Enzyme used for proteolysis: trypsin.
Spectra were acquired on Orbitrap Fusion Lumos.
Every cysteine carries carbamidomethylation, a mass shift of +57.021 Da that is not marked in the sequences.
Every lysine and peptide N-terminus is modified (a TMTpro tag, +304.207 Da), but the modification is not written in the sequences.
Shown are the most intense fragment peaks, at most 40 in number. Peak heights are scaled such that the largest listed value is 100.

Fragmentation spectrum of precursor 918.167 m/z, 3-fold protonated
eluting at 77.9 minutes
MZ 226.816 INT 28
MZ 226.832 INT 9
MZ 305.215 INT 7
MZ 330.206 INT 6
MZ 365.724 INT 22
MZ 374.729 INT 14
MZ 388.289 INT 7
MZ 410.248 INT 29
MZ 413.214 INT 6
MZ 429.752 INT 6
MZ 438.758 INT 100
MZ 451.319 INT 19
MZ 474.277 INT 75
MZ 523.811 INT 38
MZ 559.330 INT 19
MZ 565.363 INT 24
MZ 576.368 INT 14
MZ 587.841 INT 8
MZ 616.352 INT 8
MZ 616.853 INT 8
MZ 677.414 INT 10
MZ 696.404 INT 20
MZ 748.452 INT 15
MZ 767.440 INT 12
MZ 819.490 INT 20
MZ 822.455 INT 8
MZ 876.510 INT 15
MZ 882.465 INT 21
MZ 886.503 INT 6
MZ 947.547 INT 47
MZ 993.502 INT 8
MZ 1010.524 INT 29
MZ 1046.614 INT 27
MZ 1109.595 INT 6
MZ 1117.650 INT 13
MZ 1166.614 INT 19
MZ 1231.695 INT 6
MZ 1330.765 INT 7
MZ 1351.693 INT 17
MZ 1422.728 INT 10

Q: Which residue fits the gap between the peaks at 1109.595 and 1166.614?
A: Gap of 57.019 observed, consistent with residue mass 57.021 for glycine (G).

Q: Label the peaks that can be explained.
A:
451.319	y1
565.363	y2
696.404	y3
767.440	y4
882.465	y5
1010.524	y6
1109.595	y7
1166.614	y8
1351.693	y10
1422.728	y11
576.368	b3
677.414	b4
748.452	b5
819.490	b6
876.510	b7
947.547	b8
1046.614	b9
1117.650	b10
1231.695	b12
1330.765	b13
993.502	y6-NH3
413.214	int QGVQ
305.215	tag ion

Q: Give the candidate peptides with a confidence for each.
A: SLATAAGAVAGGVAGQGVQS[Formyl]AMNK - fairly confident

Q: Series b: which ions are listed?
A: b3, b4, b5, b6, b7, b8, b9, b10, b12 and b13.

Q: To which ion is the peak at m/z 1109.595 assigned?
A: At m/z 1109.595: y7, corresponding to the last 7 residues (VQSAMNK), charge 1+.

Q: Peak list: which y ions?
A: y1, y2, y3, y4, y5, y6, y7, y8, y10 and y11.